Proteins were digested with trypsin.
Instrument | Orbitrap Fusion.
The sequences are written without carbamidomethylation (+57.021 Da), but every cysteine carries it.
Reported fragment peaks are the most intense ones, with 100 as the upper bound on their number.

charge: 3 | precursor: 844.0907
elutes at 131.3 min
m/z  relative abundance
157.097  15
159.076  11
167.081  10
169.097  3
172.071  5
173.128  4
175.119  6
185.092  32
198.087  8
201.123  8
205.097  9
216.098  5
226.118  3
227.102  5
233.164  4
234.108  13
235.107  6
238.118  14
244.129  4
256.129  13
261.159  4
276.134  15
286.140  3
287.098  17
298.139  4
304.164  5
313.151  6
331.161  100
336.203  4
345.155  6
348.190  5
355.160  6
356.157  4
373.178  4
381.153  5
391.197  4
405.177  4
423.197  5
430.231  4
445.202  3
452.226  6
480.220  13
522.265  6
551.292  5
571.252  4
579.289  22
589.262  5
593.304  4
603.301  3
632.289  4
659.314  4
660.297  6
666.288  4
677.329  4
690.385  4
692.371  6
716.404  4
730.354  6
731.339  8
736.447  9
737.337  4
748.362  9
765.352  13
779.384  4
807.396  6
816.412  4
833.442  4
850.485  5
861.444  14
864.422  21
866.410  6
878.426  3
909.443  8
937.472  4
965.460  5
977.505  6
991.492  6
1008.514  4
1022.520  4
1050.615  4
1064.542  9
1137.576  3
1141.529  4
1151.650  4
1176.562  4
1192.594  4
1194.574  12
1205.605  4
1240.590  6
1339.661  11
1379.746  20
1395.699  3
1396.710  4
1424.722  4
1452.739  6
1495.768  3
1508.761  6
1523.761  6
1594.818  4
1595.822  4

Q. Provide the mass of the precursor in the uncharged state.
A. Applying (m/z − 1.00728) × 3 yields 2529.250 Da.

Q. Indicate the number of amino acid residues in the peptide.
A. 26 residues long.

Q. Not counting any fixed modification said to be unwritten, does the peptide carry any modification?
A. No, none to report.

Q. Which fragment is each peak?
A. b2+ 205.097; y3-H2O+ 216.098; internal GVS-H2O 226.118; y3+ 234.108; internal PSA-H2O 238.118; internal GVS 244.129; internal PSA 256.129; internal LGD 286.140; b3+ 304.164; y4-H2O+ 313.151; y4+ 331.161; internal HVV 336.203; internal GGEH 381.153; b4+ 391.197; internal GEHV 423.197; y5+ 430.231; b6-NH3+ 589.262; b7-H2O+ 659.314; b7-NH3+ 660.297; b7+ 677.329; b8-H2O+ 730.354; b8-NH3+ 731.339; b8+ 748.362; b9+ 861.444; y10+ 909.443; b10-NH3+ 991.492; b10+ 1008.514; y11+ 1022.520; y13-H2O+ 1176.562; b24++ 1192.594; y13+ 1194.574; b12-H2O+ 1205.605

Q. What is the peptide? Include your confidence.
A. FGVSNTAALFQSLGDIGGEHVVPSAG
Chance of being right: 99%
Runners-up: none found
Likely also present: GNDISFIFQEPMTSLNPLHTIR, charge 3, m/z 844.10; its peaks: b2+ 172.071; y1+ 175.119; b3+ 287.098; y6+ 736.447; y7+ 850.485; y10+ 1151.650; y12+ 1379.746